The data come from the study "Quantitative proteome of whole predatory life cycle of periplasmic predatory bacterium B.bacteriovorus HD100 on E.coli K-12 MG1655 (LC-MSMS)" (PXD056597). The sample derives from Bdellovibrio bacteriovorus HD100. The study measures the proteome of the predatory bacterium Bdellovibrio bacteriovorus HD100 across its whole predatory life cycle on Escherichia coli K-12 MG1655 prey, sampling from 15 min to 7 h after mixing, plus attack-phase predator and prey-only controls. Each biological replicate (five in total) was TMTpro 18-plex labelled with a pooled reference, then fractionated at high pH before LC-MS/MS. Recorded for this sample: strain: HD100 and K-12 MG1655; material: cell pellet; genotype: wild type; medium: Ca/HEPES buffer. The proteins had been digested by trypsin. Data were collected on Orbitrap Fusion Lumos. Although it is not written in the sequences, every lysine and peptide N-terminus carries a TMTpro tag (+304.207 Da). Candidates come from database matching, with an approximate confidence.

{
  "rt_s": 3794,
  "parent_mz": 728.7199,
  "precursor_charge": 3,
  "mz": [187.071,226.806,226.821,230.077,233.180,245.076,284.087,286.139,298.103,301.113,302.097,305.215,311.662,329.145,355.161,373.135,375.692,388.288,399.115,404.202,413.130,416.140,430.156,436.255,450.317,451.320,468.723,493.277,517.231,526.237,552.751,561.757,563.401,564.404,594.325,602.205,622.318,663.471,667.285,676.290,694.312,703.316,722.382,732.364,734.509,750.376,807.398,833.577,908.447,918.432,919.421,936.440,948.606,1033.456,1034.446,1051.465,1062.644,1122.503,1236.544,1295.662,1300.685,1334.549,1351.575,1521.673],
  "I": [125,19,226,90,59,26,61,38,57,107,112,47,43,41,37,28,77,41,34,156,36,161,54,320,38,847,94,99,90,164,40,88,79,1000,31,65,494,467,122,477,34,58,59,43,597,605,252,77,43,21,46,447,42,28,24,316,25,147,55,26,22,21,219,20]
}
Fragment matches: y1 +K = 451.32, y2 +L = 564.40, y3 +V = 663.47, y4 +A = 734.51, y5 +V = 833.58, y6 +D = 948.61, y7 +N = 1062.64, b1 +M = 436.26, b2 +G = 493.28, b3 +E = 622.32, b4 +Q = 750.38, b5 +G = 807.40, b6 +E = 936.44, b7 +D = 1051.47, b8 +A = 1122.50, b9 +N = 1236.54, b10 +D = 1351.58, b12 +VA = 1521.67, b4-H2O = 732.36, b6-H2O = 918.43, b6-NH3 = 919.42, b7-H2O = 1033.46, b7-NH3 = 1034.45, b10-NH3 = 1334.55, a3 = 594.33, a4 = 722.38, a6 = 908.45, internal-GE = 187.07, internal-ND = 230.08, internal-ED = 245.08, internal-GED-H2O = 284.09, internal-DVA = 286.14, internal-DAN = 301.11, internal-GED = 302.10, internal-NDV = 329.15, internal-GEDA = 373.14, internal-DAND = 416.14, internal-QGED = 430.16, cleaved tag = 305.22
First choice: MGEQGEDANDVAVLK 99%
Elemental formula: C80[13C]14H156N20[15N]4O32S
Calculated monoisotopic mass: 2183.1389 Da
Error: -0.5 ppm
Intensity explained: 77%
Backbone bonds with an ion: 14 of 14
Taxon: Bdellovibrio bacteriovorus
Precursor neutral mass: 2183.138 Da
Order not shown by the fragments: none